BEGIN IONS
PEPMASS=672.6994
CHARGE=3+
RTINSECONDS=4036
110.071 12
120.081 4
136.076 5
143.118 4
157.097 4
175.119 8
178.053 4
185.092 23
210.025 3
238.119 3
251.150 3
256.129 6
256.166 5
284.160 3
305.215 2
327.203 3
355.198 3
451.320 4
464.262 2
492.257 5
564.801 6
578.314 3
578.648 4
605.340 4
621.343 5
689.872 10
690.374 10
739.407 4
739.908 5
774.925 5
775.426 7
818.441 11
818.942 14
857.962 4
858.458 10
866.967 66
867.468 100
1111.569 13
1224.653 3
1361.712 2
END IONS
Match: (ac)-AAVPSAVHLPRC(cam)VVSPTGR (99%)
PTMs: acetylation on the N-terminus and carbamidomethylation on C12 | Explained intensity: 92% | Cleavages seen: 9 of 18 | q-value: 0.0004 | Precursor neutral mass: 2015.076 Da | Order taken from the database: A1-A2, P10-G18
Marked peaks: 175.119 -> y1 +R, 564.801 -> y10++, 621.343 -> y11++ +L, 689.872 -> y12++ +H, 739.407 -> y13++ +V, 774.925 -> y14++ +A, 818.441 -> y15++ +S, 866.967 -> y16++ +P, 578.314 -> y16+++, 185.092 -> b2 +(ac)-AA, 284.160 -> b3 +V, 1111.569 -> y10-NH3, 1224.653 -> y11-NH3, 1361.712 -> y12-NH3, 857.962 -> y16-H2O++, 858.458 -> y16-NH3++, 157.097 -> a2, 256.166 -> a3, 238.119 -> PSA-H2O internal, 251.150 -> HL internal, 256.129 -> PSA internal, 355.198 -> AVPS internal, 492.257 -> PSAVH internal, 605.340 -> PSAVHL internal, 110.071 -> Imm-H, 578.648 -> y16+++ 13C, 690.374 -> y12++ 13C, 739.908 -> y13++ 13C, 775.426 -> y14++ 13C, 818.942 -> y15++ 13C, 867.468 -> y16++ 13C

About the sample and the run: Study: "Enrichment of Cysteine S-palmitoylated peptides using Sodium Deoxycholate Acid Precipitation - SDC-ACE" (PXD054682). Species listed for the study: Acyrthosiphon pisum and Mus musculus. Sample conditions: material: tissue membrane protein fraction (pooled TMT mix of six tissues); tmt channels: kidney, heart, brain, liver, brown adipose tissue, white adipose tissue (2 replicates each), tissue mixture; extract: SDC-ACE enriched de-palmitoylated peptides; method: TMTpro labelling, high pH RP fractionation, Orbitrap Exploris 480, HCD; fraction: high pH fraction 04. Cleaved with trypsin. How were the ions fragmented? By HCD.